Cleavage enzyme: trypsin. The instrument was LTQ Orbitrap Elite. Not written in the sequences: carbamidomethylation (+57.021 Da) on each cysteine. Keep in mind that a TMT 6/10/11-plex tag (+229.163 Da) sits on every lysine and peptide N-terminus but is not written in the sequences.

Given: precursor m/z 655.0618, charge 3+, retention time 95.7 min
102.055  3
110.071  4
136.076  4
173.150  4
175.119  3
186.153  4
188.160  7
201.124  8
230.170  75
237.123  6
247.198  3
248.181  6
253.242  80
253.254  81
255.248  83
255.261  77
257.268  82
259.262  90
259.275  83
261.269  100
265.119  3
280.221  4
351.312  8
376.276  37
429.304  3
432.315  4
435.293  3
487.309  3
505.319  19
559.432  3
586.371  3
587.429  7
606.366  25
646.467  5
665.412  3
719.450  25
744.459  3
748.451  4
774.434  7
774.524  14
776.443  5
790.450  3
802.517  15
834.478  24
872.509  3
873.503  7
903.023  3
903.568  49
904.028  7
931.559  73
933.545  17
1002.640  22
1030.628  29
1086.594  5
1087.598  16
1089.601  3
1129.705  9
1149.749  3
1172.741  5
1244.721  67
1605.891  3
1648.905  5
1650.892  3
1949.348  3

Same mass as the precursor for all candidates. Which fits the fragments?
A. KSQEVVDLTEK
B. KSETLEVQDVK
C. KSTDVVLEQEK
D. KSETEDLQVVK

Best fit: A
Matched ions (b and y): 12 for A, 2 for B, 3 for C and 2 for D.

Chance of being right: 99%
Matched peaks:
- 376.276: y1 +K
- 505.319: y2 +E
- 606.366: y3 +T
- 719.450: y4 +L
- 834.478: y5 +D
- 933.545: y6 +V
- 587.429: b1 +K
- 802.517: b3 +SQ
- 931.559: b4 +E
- 1030.628: b5 +V
- 1129.705: b6 +V
- 1244.721: b7 +D
- 487.309: y2-H2O
- 559.432: a1
- 646.467: a2
- 774.524: a3
- 903.568: a4
- 1002.640: a5
- 102.055: imm. E
- 230.170: cleaved tag